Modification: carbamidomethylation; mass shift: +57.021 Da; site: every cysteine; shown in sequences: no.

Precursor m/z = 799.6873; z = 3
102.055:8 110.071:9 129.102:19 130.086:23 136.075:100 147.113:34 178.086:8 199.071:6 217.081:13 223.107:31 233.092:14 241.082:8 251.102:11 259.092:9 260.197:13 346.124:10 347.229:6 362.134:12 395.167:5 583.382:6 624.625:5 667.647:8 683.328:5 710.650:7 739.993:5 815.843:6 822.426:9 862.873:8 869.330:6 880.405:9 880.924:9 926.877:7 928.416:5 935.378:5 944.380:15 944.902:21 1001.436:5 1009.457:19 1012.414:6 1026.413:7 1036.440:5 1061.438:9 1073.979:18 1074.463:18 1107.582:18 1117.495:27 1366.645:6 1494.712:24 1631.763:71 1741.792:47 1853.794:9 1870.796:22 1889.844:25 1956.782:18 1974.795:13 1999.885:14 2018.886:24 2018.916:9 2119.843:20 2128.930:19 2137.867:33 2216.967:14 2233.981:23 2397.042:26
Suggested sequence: YSEEEQHEEEERPTNYSIK
Confidence: firm
Elemental formula: C101H149N27O41
Precursor error: -0.1 ppm
Assignments:
mz,ion
147.11,y1
260.20,y2
347.23,y3
1107.58,y9
1494.71,y12
1631.76,y13
1009.46,y16++
1073.98,y17++
2233.98,y18
1117.50,y18++
251.10,b2
944.38,b15++
2137.87,b17
129.10,y1-H2O
130.09,y1-NH3
1999.89,y16-H2O
2128.93,y17-H2O
2216.97,y18-NH3
233.09,b2-H2O
362.13,b3-H2O
935.38,b15-H2O++
2119.84,b17-H2O
223.11,a2
2397.04,precursor
199.07,internal SE-H2O
217.08,internal SE
241.08,internal EE-H2O
259.09,internal EE
346.12,internal SEE
395.17,internal EQH
102.06,E immonium
110.07,H immonium
136.08,Y immonium

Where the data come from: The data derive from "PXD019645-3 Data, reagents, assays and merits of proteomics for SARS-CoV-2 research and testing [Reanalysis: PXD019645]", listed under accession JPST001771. Conditions of this sample: material: cells. The protease here was trypsin. Spectra from Orbitrap Fusion Lumos.